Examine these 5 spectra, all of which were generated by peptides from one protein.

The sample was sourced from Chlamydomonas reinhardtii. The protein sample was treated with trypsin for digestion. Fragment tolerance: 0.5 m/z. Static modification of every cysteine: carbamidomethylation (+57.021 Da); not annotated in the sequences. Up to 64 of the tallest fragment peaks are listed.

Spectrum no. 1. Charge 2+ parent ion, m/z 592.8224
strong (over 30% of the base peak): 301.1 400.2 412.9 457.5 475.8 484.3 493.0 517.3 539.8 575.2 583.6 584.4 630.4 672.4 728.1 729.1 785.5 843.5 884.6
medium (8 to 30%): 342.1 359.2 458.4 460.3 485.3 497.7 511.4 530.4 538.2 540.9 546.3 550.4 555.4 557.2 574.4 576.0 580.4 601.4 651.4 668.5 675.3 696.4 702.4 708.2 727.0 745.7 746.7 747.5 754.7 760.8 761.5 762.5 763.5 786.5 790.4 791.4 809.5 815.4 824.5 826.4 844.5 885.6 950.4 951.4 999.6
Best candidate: NAGVNVLGTPSR
Reliability: 99%
Fragment annotation:
- 583.6: precursor-H2O(2+)
- 517.3: y5
- 843.5: y8
- 630.4: y6
- 359.2: y3
- 555.4: b6
- 651.4: b7-NH3
- 844.5: y8 13C
- 999.6: y10
- 342.1: b4
- 460.3: y4
- 826.4: b9
- 668.5: b7

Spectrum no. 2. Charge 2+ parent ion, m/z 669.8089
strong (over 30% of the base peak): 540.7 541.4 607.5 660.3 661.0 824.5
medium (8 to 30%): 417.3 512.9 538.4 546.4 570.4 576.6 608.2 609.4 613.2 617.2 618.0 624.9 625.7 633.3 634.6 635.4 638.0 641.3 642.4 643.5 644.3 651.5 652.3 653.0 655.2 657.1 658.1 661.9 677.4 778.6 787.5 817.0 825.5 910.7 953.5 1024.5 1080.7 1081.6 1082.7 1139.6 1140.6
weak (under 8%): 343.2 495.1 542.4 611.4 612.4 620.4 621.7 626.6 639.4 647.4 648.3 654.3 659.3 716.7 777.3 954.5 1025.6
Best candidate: AQDAEFMENKR
Reliability: 99%
Fragment annotation:
- 661.0: precursor-H2O(2+)
- 824.5: y6
- 512.9: y8(2+)
- 570.4: y9(2+)
- 1139.6: y9
- 953.5: y7
- 1024.5: y8
- 825.5: y6 13C
- 634.6: y10(2+)
- 1140.6: y9 13C
- 546.4: y4
- 417.3: y3
- 677.4: y5
- 1025.6: y8 13C
- 954.5: y7 13C

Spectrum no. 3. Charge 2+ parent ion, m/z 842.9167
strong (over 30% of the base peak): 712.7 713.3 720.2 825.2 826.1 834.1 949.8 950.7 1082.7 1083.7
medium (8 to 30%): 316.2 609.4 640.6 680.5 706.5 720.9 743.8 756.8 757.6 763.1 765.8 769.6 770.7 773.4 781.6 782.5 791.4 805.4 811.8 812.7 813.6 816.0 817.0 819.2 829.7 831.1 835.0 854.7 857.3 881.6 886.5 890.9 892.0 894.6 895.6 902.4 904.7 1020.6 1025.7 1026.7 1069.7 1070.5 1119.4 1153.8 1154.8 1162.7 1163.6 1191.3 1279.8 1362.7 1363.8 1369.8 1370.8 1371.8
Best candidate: WETDAGMLTATFLTK
Reliability: 99%
Fragment annotation:
- 834.1: precursor-H2O(2+)
- 1082.7: y10
- 781.6: y7
- 894.6: y8
- 1369.8: y13
- 1370.8: y13 13C
- 895.6: y8 13C
- 782.5: y7 13C
- 680.5: y6
- 1153.8: y11
- 1025.7: y9
- 791.4: b7
- 609.4: y5
- 1154.8: y11 13C
- 773.4: b7-H2O
- 886.5: b8-H2O
- 316.2: b2

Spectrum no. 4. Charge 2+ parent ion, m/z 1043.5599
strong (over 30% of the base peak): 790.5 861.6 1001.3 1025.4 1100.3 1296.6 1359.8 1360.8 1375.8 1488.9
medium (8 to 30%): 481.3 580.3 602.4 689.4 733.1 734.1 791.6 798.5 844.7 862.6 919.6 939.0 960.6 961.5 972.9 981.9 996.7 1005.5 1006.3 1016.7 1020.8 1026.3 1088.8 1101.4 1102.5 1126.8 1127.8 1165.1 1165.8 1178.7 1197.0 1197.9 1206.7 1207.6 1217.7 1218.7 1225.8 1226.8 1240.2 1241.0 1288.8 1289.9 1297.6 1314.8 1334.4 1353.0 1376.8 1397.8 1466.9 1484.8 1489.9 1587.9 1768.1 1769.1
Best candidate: EALGGAVLSAEQVATSGLLGSR
Reliability: 99%
Fragment annotation:
- 1296.6: b14
- 1375.8: y14
- 861.6: y9
- 1488.9: y15
- 790.5: y8
- 1217.7: y12
- 1376.8: y14 13C
- 689.4: y7
- 1225.8: b13
- 1489.9: y15 13C
- 1288.8: y13
- 960.6: y10
- 1297.6: b14 13C
- 1207.6: b13-H2O
- 602.4: y6
- 1768.1: b19
- 1289.9: y13 13C
- 1088.8: y11
- 798.5: b9
- 961.5: y10 13C
- 1226.8: b13 13C
- 862.6: y9 13C
- 1587.9: y16
- 580.3: b7-H2O
- 1466.9: b16-H2O
- 1218.7: y12 13C
- 1397.8: b15
- 1769.1: b19 13C
- 481.3: b6-H2O
- 791.6: y8 13C
- 1484.8: b16
- 1126.8: b12

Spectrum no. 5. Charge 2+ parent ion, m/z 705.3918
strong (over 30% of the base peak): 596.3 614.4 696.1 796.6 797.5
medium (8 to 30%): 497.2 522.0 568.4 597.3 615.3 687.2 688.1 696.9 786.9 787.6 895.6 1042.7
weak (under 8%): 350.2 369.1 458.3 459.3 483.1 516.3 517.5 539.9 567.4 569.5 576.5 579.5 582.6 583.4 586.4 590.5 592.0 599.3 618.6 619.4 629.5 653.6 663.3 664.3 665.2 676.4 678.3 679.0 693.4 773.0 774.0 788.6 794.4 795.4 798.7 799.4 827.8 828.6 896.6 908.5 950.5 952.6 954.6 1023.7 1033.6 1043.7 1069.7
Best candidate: EEQQVPLQAVIR
Reliability: 99%
Fragment annotation:
- 796.6: y7
- 797.5: y7 13C
- 596.3: b5-H2O
- 696.1: precursor-H2O(2+)
- 614.4: b5
- 497.2: b4-H2O
- 895.6: y8
- 568.4: y5-H2O
- 615.3: b5 13C
- 693.4: b6-H2O
- 458.3: y4
- 952.6: b8
- 896.6: y8 13C

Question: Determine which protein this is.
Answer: Uncharacterized protein (CHLRE_06g280050v5, A0A2K3DPK1).